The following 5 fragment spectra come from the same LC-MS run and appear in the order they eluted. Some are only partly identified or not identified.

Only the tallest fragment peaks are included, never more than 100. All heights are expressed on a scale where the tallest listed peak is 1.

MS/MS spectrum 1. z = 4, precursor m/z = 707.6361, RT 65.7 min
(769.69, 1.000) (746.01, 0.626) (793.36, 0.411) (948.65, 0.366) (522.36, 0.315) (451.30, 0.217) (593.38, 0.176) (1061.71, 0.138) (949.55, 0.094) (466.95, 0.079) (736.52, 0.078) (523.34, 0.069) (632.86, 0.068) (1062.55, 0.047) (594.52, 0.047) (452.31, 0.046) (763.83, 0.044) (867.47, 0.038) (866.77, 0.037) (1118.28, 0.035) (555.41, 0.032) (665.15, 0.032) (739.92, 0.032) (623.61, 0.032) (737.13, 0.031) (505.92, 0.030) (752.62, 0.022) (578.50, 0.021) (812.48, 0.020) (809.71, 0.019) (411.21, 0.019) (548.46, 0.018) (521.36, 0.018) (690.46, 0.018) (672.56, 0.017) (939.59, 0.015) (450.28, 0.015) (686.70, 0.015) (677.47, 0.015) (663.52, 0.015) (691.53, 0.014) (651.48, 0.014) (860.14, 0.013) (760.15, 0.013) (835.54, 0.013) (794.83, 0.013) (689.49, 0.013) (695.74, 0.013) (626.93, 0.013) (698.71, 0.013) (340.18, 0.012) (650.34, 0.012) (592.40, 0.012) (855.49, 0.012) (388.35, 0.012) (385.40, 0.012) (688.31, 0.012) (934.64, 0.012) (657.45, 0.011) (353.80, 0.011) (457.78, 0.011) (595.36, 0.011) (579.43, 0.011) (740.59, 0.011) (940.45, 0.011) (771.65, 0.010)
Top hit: [TMTpro]-VHLDIQVGEHAN[Deamidated]NYPEIAAK[TMTpro]
Probability correct: 50%
Alternative assignments: [TMTpro]-VHLDIQVGEHANN[Deamidated]YPEIAAK[TMTpro] (confidence 40%)
The fragments leave the site open.
Organism: Homo sapiens
Neutral mass: 2826.515 Da
Peak identities, assuming the first:
y1	451.30
y1 isotope	452.31
y6^2+	466.95
y2	522.36
b7^2+	555.41
y3	593.38
y3 isotope	594.52
b17^3+	746.01
b11^2+	752.62
b18^3+ or b4	769.69
b19^3+	793.36
b14^2+	948.65
b16^2+	1061.71
b17^2+	1118.28

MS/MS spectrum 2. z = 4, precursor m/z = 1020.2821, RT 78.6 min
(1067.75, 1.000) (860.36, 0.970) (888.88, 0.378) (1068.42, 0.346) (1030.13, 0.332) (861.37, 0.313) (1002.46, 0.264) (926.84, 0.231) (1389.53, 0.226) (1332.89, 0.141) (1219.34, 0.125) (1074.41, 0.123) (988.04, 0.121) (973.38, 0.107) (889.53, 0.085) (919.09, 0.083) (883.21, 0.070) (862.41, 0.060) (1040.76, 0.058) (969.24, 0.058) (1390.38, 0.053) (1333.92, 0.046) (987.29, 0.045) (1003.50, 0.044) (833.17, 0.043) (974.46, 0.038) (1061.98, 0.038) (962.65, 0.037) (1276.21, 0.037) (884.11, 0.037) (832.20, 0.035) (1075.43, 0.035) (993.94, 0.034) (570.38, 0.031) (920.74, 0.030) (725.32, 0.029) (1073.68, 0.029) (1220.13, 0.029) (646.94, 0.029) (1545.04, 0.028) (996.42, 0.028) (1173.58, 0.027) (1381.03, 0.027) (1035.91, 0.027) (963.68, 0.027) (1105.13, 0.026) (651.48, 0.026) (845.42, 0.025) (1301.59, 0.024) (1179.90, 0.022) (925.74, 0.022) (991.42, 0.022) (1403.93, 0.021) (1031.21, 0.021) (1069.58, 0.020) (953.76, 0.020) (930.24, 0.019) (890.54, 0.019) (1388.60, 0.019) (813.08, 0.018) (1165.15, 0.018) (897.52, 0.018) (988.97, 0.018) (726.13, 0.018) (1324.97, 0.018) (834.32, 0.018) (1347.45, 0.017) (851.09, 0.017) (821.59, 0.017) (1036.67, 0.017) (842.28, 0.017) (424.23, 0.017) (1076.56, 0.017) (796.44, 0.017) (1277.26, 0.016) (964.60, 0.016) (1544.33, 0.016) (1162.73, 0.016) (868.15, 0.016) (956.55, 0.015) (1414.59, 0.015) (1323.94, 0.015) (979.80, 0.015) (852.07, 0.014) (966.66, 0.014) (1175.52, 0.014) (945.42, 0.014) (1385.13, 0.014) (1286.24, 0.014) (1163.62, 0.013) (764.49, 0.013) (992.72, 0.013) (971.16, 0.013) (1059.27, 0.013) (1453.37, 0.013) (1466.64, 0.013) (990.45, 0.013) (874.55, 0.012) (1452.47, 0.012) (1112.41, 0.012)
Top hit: [TMTpro]-K[TMTpro]IN[Deamidated]SSPNVNTTASGVEDLNIIQVTIPDDDNER
Probability correct: 40%
Alternative assignments: [TMTpro]-K[TMTpro]INSSPN[Deamidated]VNTTASGVEDLNIIQVTIPDDDNER (confidence 35%); [TMTpro]-K[TMTpro]INSSPNVN[Deamidated]TTASGVEDLNIIQVTIPDDDNER (confidence 15%)
The fragments leave the site open.
Organism: Homo sapiens
Neutral mass: 4077.099 Da
Peak identities, assuming the first:
b5^2+	570.38
y11^2+	651.48
b10^2+	833.17
y7	860.36
y7 isotope	861.37
b12^2+	919.09
y16-H2O^2+ or y16-NH3^2+	926.84
b13^2+	962.65
y8	973.38
y8 isotope	974.46
y9	1074.41
y9 isotope	1075.43
b16^2+	1105.13
y10	1173.58
b18^2+	1219.34
b19^2+	1276.21
y11	1301.59
b20^2+	1332.89
b21^2+	1389.53

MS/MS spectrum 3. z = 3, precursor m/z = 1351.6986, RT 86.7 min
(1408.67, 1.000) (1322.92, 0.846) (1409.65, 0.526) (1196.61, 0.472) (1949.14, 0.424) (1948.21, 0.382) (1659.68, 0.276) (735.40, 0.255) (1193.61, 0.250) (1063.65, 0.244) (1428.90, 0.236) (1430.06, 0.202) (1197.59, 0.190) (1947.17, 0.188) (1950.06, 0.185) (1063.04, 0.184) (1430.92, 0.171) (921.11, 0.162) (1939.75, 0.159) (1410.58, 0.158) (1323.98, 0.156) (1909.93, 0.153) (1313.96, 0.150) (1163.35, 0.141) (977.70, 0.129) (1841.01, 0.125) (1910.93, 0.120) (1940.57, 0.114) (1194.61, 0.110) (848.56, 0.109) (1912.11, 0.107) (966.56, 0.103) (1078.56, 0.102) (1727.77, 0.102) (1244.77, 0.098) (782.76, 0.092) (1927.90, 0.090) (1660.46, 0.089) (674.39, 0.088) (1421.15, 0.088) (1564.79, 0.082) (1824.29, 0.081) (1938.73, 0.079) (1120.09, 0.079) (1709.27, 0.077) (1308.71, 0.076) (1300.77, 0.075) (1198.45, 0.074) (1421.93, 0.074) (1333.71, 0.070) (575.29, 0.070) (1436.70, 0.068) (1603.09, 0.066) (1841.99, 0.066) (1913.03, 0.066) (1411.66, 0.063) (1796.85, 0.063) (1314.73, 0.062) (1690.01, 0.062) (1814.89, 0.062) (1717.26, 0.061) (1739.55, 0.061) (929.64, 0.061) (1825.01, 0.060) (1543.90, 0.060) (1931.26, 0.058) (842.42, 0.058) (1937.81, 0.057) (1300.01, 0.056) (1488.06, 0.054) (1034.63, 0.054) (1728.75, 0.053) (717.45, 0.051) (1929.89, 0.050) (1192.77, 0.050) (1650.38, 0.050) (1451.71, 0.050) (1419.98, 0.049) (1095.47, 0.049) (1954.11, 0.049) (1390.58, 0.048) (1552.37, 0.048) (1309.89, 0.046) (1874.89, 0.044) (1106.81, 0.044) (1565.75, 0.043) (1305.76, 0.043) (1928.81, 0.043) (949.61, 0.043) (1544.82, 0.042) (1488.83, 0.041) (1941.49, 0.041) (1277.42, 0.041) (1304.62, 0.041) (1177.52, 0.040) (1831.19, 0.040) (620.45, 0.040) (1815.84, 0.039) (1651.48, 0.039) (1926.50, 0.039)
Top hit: [TMTpro]-TTIDLTEDENQYSIGNLK[TMTpro]PDTEYEVSLISR selected as M+1
Probability correct: 90%
Mods: a TMTpro tag on the N-terminus and a TMTpro tag on K18
Organism: Homo sapiens
Neutral mass: 4052.074 Da (M+1 peak)
Peak identities:
y5	575.29
b3	620.45
y6	674.39
b4-H2O	717.45
b4	735.40
b5	848.56
y13^2+	921.11
b6	949.61
y8	966.56
y14^2+	977.70
y15^2+	1034.63
y16^2+	1063.04
b7	1078.56
y9	1095.47
y18^2+	1163.35
b8	1193.61
b8 isotope	1194.61
y10	1196.61
y10 isotope	1197.59
y19^2+	1244.77
b9-H2O	1304.62
y20^2+	1308.71
b18^2+	1322.92
y12-H2O	1390.58
y12	1408.67
y12 isotope	1409.65
b20^2+	1428.90
b10	1436.70
y24^2+	1552.37
b11	1564.79
b11 isotope	1565.75
y26^2+	1659.68
b24^2+	1690.01
b12	1727.77
b12 isotope	1728.75
b25^2+	1739.55
b13-H2O	1796.85
b13	1814.89
b13 isotope	1815.84
y29^2+	1824.29
y13	1841.01
y13 isotope	1841.99
b14-H2O	1909.93
b14	1927.90
b14 isotope	1928.81
b29^2+	1939.75
y14	1954.11

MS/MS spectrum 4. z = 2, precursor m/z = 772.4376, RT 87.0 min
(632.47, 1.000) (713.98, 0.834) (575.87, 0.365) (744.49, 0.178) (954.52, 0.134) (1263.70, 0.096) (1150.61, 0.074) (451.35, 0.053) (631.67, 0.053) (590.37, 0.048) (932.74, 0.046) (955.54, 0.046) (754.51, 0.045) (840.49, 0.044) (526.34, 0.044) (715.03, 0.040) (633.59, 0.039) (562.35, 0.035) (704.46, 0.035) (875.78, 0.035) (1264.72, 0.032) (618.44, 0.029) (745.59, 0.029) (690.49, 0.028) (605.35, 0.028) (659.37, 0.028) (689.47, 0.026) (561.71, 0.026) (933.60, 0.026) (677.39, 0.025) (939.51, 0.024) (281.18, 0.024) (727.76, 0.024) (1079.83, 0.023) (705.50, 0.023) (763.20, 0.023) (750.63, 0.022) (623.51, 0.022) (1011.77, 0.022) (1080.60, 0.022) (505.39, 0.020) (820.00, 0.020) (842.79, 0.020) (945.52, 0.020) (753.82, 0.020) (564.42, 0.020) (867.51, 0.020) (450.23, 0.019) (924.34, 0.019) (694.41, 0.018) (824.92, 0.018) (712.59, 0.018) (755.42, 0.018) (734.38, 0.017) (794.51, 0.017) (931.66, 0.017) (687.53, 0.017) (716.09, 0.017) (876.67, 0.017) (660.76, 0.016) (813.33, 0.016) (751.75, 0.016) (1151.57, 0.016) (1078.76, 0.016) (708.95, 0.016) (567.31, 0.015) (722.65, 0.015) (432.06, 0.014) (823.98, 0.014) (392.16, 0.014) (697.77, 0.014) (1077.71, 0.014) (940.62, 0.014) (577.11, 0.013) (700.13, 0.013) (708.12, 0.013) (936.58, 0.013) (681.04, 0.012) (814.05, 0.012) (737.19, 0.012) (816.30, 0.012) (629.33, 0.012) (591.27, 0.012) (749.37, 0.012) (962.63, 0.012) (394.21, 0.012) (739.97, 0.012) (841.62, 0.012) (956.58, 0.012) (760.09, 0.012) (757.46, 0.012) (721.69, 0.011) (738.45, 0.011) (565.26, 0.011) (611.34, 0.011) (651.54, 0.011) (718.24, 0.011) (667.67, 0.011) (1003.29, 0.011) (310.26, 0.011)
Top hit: [TMTpro]-SATIYNPVIYV
Probability correct: 90%
Mods: a TMTpro tag on the N-terminus
Precursor error: -0.8 ppm
Neutral mass: 1542.861 Da
Peak identities:
y2	281.18
y5	590.37
y5 isotope	591.27
b4-H2O	659.37
b4	677.39
y6	704.46
b5	840.49
b5 isotope	841.62
b6	954.52
b6 isotope	955.54
b8	1150.61
b8 isotope	1151.57
b9	1263.70
b9 isotope	1264.72

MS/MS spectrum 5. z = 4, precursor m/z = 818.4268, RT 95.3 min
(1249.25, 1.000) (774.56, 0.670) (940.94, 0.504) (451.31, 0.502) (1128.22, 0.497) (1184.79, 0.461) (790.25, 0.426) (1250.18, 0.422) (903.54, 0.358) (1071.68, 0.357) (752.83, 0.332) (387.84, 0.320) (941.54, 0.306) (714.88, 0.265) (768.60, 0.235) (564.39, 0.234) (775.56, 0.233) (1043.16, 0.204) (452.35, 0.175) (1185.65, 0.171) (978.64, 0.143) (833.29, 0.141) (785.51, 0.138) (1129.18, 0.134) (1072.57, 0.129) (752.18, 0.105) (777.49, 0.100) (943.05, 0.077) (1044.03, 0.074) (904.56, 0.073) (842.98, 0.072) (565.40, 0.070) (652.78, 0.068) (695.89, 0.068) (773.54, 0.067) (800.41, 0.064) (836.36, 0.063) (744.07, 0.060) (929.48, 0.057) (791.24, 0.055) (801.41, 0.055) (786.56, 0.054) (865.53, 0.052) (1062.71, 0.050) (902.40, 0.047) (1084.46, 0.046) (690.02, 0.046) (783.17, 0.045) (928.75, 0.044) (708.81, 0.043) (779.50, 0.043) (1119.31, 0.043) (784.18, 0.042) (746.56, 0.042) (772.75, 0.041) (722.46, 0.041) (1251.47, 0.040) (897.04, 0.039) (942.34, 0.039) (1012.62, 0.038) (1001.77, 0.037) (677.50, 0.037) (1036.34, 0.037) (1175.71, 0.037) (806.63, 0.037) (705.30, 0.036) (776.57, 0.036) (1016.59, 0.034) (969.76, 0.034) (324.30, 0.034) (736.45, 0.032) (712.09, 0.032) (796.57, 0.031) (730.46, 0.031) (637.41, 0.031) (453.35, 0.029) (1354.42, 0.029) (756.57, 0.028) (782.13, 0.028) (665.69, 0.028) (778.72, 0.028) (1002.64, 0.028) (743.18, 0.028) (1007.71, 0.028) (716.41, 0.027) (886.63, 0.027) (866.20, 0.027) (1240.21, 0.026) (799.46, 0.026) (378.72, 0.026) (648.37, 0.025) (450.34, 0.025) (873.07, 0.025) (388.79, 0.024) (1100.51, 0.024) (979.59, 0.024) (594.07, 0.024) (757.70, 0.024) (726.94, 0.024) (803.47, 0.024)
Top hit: [TMTpro]-YDAM[Oxidation]ALGNHEFDN[Deamidated]GVEGLIEPLLK[TMTpro]
Probability correct: 90%
Alternative assignments: [TMTpro]-YDAM[Oxidation]ALGN[Deamidated]HEFDNGVEGLIEPLLK[TMTpro] (confidence 5%)
The fragments leave the site open.
Mods: a TMTpro tag on the N-terminus, oxidation on M4, deamidation on N13 and a TMTpro tag on K24
Precursor error: +0.2 ppm
Organism: Homo sapiens
Neutral mass: 3269.678 Da
Peak identities, assuming the first:
y4^2+	387.84
y1	451.31
y1 isotope	452.35
y2	564.39
y2 isotope	565.40
y3	677.50
y4	774.56
y4 isotope	775.56
y5	903.54
y5 isotope	904.56
b15^2+	978.64
y6	1016.59
b16^2+	1043.16
b17^2+	1071.68
b18^2+	1128.22
b19^2+	1184.79
b20^2+	1249.25

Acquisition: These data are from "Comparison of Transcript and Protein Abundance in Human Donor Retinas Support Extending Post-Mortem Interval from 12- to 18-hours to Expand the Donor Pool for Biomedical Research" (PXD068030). Sampled organism(s): Homo sapiens. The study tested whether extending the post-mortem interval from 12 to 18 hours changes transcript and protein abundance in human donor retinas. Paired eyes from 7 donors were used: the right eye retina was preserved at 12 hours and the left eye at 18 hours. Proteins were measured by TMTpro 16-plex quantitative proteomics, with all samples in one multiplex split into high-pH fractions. The sample: material: retina (macular punch inferior to fovea); mixed in multiplex: post-mortem interval 12 h and 18 h, 7 donors; fraction: high pH fraction 26% acetonitrile. Proteolysis was carried out with trypsin. Tandem mass spectra were obtained on Orbitrap Eclipse by means of CID fragmentation. Fragment m/z values are accurate only to about 0.5.